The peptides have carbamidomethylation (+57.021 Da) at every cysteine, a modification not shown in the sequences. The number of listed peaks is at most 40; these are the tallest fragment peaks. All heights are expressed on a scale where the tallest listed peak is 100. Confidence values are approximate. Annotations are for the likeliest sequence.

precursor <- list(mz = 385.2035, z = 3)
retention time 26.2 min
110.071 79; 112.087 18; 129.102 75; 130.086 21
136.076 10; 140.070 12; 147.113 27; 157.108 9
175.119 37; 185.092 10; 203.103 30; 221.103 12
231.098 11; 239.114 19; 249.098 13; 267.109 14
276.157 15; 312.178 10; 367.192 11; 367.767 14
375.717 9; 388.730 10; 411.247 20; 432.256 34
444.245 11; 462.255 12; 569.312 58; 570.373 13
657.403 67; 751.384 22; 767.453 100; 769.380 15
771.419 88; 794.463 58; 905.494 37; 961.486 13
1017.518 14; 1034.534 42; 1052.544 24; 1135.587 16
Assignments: 110.07 H immonium, 129.10 y1-H2O, 657.40 y6, 794.46 y7, 1034.53 y9-H2O, 905.49 y8-H2O, 203.10 a2, 147.11 y1, 1052.54 y9, 130.09 y1-NH3, 112.09 R-NH3 immonium, 570.37 y5, 462.26 y8++, 231.10 b2, 388.73 y7-H2O++
Potential peptides: {"TEEHSGRPIK": 0.99}
Molecular formula: C48H80N16O17
Calculated mass: 1152.5887 Da
Error: -0.1 ppm
Explained intensity: 47%
Backbone bonds with an ion: 6 of 9
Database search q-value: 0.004

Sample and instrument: The digestion used trypsin. Acquired on Orbitrap Exploris 480.